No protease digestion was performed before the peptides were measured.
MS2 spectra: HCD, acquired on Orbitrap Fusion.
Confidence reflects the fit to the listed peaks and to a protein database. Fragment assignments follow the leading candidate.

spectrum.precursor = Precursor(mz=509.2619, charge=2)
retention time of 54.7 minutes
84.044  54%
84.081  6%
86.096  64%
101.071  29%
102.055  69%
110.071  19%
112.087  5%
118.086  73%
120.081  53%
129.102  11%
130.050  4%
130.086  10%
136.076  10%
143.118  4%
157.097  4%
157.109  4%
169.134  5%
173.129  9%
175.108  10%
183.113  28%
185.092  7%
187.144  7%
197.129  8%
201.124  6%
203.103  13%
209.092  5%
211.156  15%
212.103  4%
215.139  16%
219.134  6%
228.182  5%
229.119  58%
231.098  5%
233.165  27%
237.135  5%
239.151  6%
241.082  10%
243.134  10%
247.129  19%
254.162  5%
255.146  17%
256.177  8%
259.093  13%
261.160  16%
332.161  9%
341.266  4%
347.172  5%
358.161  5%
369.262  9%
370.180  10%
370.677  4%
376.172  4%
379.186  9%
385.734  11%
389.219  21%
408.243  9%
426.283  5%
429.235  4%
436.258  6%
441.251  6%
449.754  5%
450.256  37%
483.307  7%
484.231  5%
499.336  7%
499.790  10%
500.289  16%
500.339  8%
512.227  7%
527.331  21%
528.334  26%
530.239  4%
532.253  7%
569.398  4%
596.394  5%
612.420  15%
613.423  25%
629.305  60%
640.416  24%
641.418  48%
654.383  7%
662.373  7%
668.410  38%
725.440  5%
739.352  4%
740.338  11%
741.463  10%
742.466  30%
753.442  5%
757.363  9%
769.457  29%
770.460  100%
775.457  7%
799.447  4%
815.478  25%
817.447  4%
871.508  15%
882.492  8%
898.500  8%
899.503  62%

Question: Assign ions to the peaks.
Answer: y1+ +V (118.086), y2+ +H (255.146), y5+ +GGY (532.253), y6+ +P (629.305), y7+ +Q (757.363), y7++ (379.186), b2+ +FL (261.160), b3+ +Q (389.219), y2-H2O+ (237.135), y7-NH3+ (740.338), y7-NH3++ (370.677), a2+ (233.165), int PGG (212.103), int PGGYH (512.227), Q-NH3 immonium (84.044), L/I immonium (86.096), Q immonium (101.071), H immonium (110.071), F immonium (120.081), Y immonium (136.076)

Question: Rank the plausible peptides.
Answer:
  FLQPGGYHV: very strong
Probable co-eluting peptide: RVIGTLEEV (2+), giving y2+ (247.129), b2+ (256.177), b3+ (369.262), y3+ (376.172), b4+ (426.283), b5+ (527.331), b6+ (640.416), b7+ (769.457), b8+ (898.500)